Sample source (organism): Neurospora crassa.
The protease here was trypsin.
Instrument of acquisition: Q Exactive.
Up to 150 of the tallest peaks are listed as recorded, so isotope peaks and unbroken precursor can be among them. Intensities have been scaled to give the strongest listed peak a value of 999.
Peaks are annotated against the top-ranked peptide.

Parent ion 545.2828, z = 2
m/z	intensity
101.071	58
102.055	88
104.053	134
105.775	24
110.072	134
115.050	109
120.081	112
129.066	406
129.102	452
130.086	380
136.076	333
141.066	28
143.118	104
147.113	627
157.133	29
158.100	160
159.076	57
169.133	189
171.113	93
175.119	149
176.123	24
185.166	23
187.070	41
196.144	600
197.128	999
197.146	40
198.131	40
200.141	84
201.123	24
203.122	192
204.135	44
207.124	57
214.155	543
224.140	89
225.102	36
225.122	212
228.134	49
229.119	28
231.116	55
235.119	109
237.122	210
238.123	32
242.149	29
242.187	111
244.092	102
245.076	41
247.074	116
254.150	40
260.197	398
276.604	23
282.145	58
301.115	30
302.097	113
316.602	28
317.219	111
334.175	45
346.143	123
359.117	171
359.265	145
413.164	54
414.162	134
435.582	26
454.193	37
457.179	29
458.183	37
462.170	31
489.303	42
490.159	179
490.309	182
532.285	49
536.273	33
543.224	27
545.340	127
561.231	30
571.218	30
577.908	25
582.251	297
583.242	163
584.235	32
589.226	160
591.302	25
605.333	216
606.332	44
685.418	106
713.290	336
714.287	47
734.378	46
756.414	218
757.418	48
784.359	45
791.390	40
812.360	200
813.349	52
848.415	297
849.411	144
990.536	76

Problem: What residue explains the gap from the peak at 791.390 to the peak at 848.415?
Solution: A gap of 57.025 fits glycine (G), residue mass 57.021.

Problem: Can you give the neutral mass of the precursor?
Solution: Taking the proton mass 1.00728 off the m/z and then multiplying by 2 gives 1088.551 Da.

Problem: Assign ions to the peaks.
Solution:
- y1 +K, 147.113
- y2 +I, 260.197
- y3 +V, 359.265
- y4 +M, 490.309
- y5 +D, 605.333
- y6 +E, 734.378
- y7 +G, 791.390
- y8 +G, 848.415
- b2 +QI, 242.149
- y1-H2O, 129.102
- y1-NH3, 130.086
- y2-H2O, 242.187
- b2-H2O, 224.140
- b2-NH3, 225.122
- b3-NH3, 282.145
- b6-H2O, 582.251
- b6-NH3, 583.242
- b7-H2O, 713.290
- b8-H2O, 812.360
- b8-NH3, 813.349
- a1, 101.071
- a2, 214.155
- precursor-H2O^2+, 536.273
- internal IGG, 228.134
- internal GGE, 244.092
- internal GED, 302.097
- internal DMV, 346.143
- internal GGED, 359.117
- E immonium, 102.055
- M immonium, 104.053
- y5 M+1, 606.332
- b7-H2O M+1, 714.287
- y8 M+1, 849.411

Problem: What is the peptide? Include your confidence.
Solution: {"QIGGEDMVIK": 0.99}

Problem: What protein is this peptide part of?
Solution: Succinate--CoA ligase [ADP-forming] subunit beta, mitochondrial (tca-9, Q9P567), residues 73 to 82.